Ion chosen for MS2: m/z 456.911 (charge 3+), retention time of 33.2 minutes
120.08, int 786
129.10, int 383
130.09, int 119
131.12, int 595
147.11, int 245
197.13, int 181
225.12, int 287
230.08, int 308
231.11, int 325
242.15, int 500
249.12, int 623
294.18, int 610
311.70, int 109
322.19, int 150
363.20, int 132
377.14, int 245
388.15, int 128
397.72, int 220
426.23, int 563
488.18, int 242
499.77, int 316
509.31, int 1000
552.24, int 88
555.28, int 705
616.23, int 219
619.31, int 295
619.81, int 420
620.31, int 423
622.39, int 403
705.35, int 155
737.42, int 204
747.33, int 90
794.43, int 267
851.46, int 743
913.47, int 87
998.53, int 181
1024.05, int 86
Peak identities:
y1 147.11
y2 294.18
y4 509.31
y5 622.39
y5²⁺ 311.70
y6 737.42
y7 794.43
y7²⁺ 397.72
y8 851.46
y8²⁺ 426.23
y9 998.53
y9²⁺ 499.77
b2 242.15
b7 747.33
y1-H2O 129.10
y1-NH3 130.09
y10-H2O²⁺ 555.28
y11-H2O²⁺ 619.31
y11-NH3²⁺ 619.81
b2-NH3 225.12
int(GGD) 230.08
int(SKF) 363.20
int(FGGD) 377.14
Imm-F 120.08
y11-NH3²⁺+i 620.31
Possible sequences:
1) LQEFGGDISKFK, high
PTMs: none; Molecular formula: C63H97N15O19; Theoretical neutral mass: 1367.7085 Da; Intensity explained: 77%; Observed mass: 1367.711 Da; Stretches of unproven order: L1-Q2, S9-K10

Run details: Digestion enzyme: trypsin. The mass spectrometer used was Orbitrap Fusion Lumos, with HCD as the fragmentation method.